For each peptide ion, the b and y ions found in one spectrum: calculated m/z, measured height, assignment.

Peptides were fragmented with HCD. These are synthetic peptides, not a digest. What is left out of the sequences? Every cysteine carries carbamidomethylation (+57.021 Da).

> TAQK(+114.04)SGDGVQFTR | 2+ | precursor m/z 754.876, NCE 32
173.092:8 (b2)
175.119:6 (y1)
276.167:7 (y2)
301.151:6 (b3)
423.235:11 (y3)
543.289:8 (b4)
551.294:16 (y4)
604.805:6 (y10++)
630.321:3 (b5)
650.362:4 (y5)
668.834:5 (y11++)
687.342:2 (b6)
704.352:2 (y12++)
707.383:38 (y6)
822.410:9 (y7)
879.432:42 (y8)
966.464:100 (y9)
1208.602:32 (y10)
1336.660:5 (y11)

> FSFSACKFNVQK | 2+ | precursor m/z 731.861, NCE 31
147.113:56 (y1)
235.108:88 (b2)
275.171:46 (y2)
374.240:21 (y3)
382.176:7 (b3)
462.242:10 (y7++)
469.208:13 (b4)
488.283:31 (y4)
497.761:16 (y8++)
540.245:7 (b5)
541.277:59 (y9++)
545.245:11 (b9++)
594.779:7 (b10++)
614.811:100 (y10++)
635.351:45 (y5)
658.327:76 (y11++)
763.446:36 (y6)
828.371:11 (b7)
923.477:61 (y7)
975.439:16 (b8)
994.514:56 (y8)
1081.546:82 (y9)
1089.482:24 (b9)
1188.551:31 (b10)
1228.614:32 (y10)
1315.646:11 (y11)
1316.609:15 (b11)

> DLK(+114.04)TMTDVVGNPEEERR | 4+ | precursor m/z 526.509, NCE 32
175.119:12 (y1)
229.118:8 (b2)
331.220:5 (y2)
408.204:9 (y6++)
465.225:4 (y7++)
471.256:15 (b3)
493.736:80 (y8++)
543.270:100 (y9++)
559.282:3 (b9++)
589.305:5 (y4)
592.805:40 (y10++)
625.639:5 (y15+++)
650.318:44 (y11++)
663.334:3 (y16+++)
700.842:36 (y12++)
703.344:7 (b5)
718.348:4 (y5)
757.861:4 (b13++)
766.362:12 (y13++)
815.401:6 (y6)
816.886:9 (y14++)
919.419:10 (b7)
1018.487:4 (b8)

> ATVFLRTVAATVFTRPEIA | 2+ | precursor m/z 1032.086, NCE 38
173.092:19 (b2)
203.139:9 (y2)
272.160:24 (b3)
419.229:36 (b4)
429.234:30 (y4)
532.313:13 (b5)
585.336:16 (y5)
686.383:15 (y6)
688.414:23 (b6)
817.972:93 (b15++)
833.452:13 (y7)
888.530:10 (b8)
931.020:71 (b17++)
932.520:24 (y8)
959.567:15 (b9)
987.562:22 (b18++)
996.568:100 (y18++)
1030.604:21 (b10)
1033.568:34 (y9)
1104.605:51 (y10)
1131.652:32 (b11)
1175.642:71 (y11)
1230.720:34 (b12)
1274.710:41 (y12)
1375.758:65 (y13)
1377.789:21 (b13)

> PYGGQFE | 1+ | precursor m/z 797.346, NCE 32
148.060:40 (y1)
261.123:89 (b2)
295.129:90 (y2)
318.145:100 (b3)
375.166:74 (b4)
503.225:97 (b5)
650.293:76 (b6)

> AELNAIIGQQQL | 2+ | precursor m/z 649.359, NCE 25
132.102:28 (y1)
201.087:20 (b2)
260.160:27 (y2)
314.171:8 (b3)
388.219:29 (y3)
428.214:18 (b4)
499.251:67 (b5)
573.299:60 (y5)
612.335:82 (b6)
686.383:100 (y6)
725.419:42 (b7)
782.441:10 (b8)
799.467:24 (y7)
870.504:6 (y8)
910.499:9 (b9)
984.547:7 (y9)
1038.558:14 (b10)

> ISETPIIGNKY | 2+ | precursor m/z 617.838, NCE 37
182.081:6 (y1)
201.123:43 (b2)
310.176:31 (y2)
330.166:8 (b3)
402.734:11 (y7++)
424.219:17 (y3)
431.214:8 (b4)
481.241:64 (y4)
528.266:17 (b5)
594.325:74 (y5)
641.350:7 (b6)
707.409:17 (y6)
804.461:100 (y7)
905.509:22 (y8)
1034.552:12 (y9)
1121.584:32 (y10)